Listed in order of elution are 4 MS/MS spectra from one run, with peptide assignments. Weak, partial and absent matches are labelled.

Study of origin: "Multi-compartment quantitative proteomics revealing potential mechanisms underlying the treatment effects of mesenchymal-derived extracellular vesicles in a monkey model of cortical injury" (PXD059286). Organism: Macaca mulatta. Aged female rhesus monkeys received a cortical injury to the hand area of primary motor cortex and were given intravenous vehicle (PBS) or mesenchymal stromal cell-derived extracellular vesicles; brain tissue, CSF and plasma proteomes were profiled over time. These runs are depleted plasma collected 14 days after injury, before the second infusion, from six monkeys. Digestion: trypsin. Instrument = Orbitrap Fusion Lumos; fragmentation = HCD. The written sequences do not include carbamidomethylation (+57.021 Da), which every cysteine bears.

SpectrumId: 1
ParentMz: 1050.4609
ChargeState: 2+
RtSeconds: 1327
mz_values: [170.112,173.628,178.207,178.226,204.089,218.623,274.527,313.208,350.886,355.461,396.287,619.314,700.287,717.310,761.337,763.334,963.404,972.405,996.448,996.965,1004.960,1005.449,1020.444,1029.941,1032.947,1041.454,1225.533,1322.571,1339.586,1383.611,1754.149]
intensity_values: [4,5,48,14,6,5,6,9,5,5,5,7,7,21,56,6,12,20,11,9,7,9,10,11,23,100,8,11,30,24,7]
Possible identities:
#1 RRECDNPAPQN(+0.98)GGASCPGR, moderate
Explained peaks: 761.337 y8; 1383.611 y14; 972.405 y18²⁺; 313.208 b2; 717.310 b5; 1339.586 b11; 963.404 b18²⁺; 700.287 b5-NH3; 1041.454 p-H2O²⁺

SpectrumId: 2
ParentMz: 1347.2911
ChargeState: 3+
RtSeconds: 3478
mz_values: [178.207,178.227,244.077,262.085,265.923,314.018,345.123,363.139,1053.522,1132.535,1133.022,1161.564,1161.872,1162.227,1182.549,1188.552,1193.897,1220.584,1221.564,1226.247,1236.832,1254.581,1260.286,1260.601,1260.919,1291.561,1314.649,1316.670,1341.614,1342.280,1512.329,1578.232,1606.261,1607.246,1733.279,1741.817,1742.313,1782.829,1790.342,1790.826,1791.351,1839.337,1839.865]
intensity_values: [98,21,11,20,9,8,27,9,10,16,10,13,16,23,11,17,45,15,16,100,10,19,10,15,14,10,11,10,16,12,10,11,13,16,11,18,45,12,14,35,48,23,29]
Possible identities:
#1 CTTPPPSSGPTYQCLKGTGENYRGDVAVTVSGHTCQR at M+1, low
Explained peaks: 1314.649 y12; 1132.535 y21²⁺; 1606.261 y29²⁺; 1741.817 y32²⁺; 1790.342 y33²⁺; 1226.247 y34³⁺; 262.085 b2; 363.139 b3; 1733.279 y32-NH3²⁺; 244.077 b2-H2O; 345.123 b3-H2O; 1742.313 y32²⁺ iso1

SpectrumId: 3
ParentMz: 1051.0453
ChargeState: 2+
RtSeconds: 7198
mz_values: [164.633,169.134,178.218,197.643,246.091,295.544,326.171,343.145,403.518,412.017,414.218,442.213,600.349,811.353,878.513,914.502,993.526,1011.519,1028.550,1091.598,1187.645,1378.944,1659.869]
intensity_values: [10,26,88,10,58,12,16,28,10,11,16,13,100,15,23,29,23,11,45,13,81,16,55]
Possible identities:
#1 MNPVPDLFPPN(+0.98)FKSQLQK, high
Molecular formula: C97H149N23O27S
Explained peaks: 878.513 y7; 1187.645 y10; 1659.869 y14; 246.091 b2; 343.145 b3; 442.213 b4; 414.218 a4; 326.171 PDL internal

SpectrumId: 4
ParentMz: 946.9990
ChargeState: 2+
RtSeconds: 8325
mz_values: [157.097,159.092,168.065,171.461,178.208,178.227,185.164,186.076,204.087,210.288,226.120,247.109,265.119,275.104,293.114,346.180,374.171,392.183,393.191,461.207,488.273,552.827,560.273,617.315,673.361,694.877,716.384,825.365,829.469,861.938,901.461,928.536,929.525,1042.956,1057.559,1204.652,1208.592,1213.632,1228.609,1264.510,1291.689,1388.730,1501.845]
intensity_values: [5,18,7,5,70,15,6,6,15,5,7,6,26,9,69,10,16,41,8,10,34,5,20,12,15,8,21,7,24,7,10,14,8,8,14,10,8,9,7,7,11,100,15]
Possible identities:
#1 EYVLPSFEVIVEPTE(+14.02)K, moderate
#2 EYVLPSFEVIVEPTEK(+14.02), very low
The fragments leave the site open.
Explained peaks, taking the likeliest candidate: 488.273 y4; 617.315 y5; 716.384 y6; 829.469 y7; 928.536 y8; 1204.652 y10; 1291.689 y11; 1388.730 y12; 694.877 y12²⁺; 293.114 b2; 392.183 b3; 275.104 b2-H2O; 374.171 b3-H2O; 265.119 a2; 461.207 PSFE internal; 560.273 PSFEV internal; 673.361 PSFEVI internal